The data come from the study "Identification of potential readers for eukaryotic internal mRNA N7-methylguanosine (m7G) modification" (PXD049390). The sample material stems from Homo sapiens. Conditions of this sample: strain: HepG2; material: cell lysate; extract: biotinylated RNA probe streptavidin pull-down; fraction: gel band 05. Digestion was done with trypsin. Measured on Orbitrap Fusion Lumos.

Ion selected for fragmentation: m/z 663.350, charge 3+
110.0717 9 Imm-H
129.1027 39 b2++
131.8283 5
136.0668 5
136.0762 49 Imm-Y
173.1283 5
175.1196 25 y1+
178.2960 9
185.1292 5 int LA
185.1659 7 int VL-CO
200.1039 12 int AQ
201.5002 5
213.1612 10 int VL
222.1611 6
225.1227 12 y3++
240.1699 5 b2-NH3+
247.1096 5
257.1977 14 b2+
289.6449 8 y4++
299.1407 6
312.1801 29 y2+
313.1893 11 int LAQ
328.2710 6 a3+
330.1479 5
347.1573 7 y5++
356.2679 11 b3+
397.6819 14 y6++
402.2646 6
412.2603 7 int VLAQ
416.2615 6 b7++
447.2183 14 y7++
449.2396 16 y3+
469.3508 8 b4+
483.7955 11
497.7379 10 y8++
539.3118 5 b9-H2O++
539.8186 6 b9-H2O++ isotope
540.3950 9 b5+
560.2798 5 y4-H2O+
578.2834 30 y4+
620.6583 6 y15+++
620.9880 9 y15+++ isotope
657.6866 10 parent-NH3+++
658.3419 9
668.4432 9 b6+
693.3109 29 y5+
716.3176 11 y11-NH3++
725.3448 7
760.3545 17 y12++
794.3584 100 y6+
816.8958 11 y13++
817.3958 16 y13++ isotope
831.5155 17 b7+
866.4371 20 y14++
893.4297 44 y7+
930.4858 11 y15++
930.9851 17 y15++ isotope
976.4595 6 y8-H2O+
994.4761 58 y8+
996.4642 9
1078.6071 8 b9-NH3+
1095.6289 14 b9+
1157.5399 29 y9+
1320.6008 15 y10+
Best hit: KKVLAQYYTVTDEHHR (confident)
Chemical formula: C89H138N26O26
Monoisotopic mass: 1987.0276 Da
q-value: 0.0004
Source protein: Cell growth-regulating nucleolar protein (LYAR, Q9NX58)
Position in protein: 334-349
Species: Homo sapiens
Precursor neutral mass: 1987.028 Da
Residues the ladder does not order: none